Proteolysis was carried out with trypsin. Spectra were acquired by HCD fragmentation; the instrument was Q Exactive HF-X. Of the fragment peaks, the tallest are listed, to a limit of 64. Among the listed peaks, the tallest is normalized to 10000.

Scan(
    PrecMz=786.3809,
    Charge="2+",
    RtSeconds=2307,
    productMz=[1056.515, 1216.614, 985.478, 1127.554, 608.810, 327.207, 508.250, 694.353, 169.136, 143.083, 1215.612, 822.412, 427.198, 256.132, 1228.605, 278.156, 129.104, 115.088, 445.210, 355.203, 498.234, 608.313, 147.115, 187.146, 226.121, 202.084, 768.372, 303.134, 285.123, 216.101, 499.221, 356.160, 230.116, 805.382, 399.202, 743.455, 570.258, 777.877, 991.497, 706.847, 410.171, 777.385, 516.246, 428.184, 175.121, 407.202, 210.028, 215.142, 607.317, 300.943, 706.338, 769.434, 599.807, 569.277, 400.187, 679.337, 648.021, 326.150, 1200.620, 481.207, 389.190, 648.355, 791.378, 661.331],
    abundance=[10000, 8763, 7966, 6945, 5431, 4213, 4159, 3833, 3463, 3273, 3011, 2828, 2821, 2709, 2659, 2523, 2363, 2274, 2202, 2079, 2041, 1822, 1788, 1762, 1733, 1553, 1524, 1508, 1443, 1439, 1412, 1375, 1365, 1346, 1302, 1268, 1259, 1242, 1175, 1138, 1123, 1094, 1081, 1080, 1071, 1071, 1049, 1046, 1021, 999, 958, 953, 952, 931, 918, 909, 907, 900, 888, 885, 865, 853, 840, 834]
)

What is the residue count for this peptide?
Number of residues: 15.

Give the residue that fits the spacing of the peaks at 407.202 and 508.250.
gap=101.048; residue=threonine (T); residue mass=101.048

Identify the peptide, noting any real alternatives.
AASNTAAYQSVTEMK - 0.99

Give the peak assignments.
115.088 -> a2, 129.104 -> y1-H2O, 143.083 -> b2, 147.115 -> y1, 202.084 -> int. SN, 216.101 -> int. NT, 230.116 -> b3, 278.156 -> y2, 285.123 -> int. SNT-H2O, 303.134 -> int. SNT, 326.150 -> b4-H2O, 389.190 -> y3-H2O, 407.202 -> y3, 427.198 -> b5-H2O, 428.184 -> b5-NH3, 445.210 -> b5, 498.234 -> b6-H2O, 499.221 -> b6-NH3, 508.250 -> y4, 516.246 -> b6, 569.277 -> b7-H2O, 570.258 -> b7-NH3, 607.317 -> y5, 694.353 -> y6, 706.338 -> y13-H2O^2, 805.382 -> y7-NH3, 822.412 -> y7, 985.478 -> y8, 1056.515 -> y9, 1127.554 -> y10, 1228.605 -> y11
Probable co-eluting peptide: TGPVPQTVEGAESAAR [z=2] - 175.121 -> y1, 256.132 -> b3, 355.203 -> b4, 661.331 -> y7, 1215.612 -> y12